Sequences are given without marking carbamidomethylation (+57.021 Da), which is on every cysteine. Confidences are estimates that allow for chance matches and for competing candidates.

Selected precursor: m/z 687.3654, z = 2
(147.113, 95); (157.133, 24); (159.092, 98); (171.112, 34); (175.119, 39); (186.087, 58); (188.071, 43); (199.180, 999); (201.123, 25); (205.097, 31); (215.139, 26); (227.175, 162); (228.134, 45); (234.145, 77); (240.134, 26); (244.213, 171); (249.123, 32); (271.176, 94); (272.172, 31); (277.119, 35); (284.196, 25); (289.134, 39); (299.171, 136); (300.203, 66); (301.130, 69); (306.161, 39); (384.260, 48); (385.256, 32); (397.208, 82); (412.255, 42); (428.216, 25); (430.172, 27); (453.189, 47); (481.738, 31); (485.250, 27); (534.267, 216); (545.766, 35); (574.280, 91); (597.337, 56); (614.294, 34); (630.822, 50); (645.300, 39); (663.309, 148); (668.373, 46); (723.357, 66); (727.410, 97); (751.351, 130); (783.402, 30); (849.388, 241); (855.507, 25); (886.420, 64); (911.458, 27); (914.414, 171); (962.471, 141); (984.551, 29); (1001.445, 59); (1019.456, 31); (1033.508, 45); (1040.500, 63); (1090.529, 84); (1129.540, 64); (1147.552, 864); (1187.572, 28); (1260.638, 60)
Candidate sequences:
* LIGGALWEHYSK (confidence 0.99)
Modifications: none
Molecular formula: C65H96N16O17
Error: +1.7 ppm
Backbone bonds with an ion: 11 of 11
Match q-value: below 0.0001
Taxon: Entamoeba histolytica
Measured neutral mass: 1372.716 Da
Order not shown by the fragments: none
Identified fragments: 199.180 a2 | 1147.552 y10 | 849.388 y6 | 534.267 y4 | 227.175 b2 | 663.309 y5 | 962.471 y7 | 299.171 int. IGGA | 159.092 imm W | 147.113 y1 | 574.280 y10 2+ | 1090.529 y9 | 397.208 y3 | 234.145 y2 | 301.130 int. HY | 1129.540 y10-H2O | 1260.638 y11 | 186.087 int. GGA | 630.822 y11 2+ | 384.260 a5 | 453.189 int. WEH | 1033.508 y8 | 228.134 int. IGG | 412.255 b5 | 645.300 y5-H2O | 545.766 y9 2+ | 171.112 int. IG | 481.738 y7 2+ | 430.172 int. EHY | 284.196 b3

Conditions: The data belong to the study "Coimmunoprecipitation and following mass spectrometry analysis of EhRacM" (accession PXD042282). Taxonomy: Entamoeba histolytica HM-1:IMSS. Enzyme used for proteolysis: trypsin. Recorded on Orbitrap Fusion Lumos.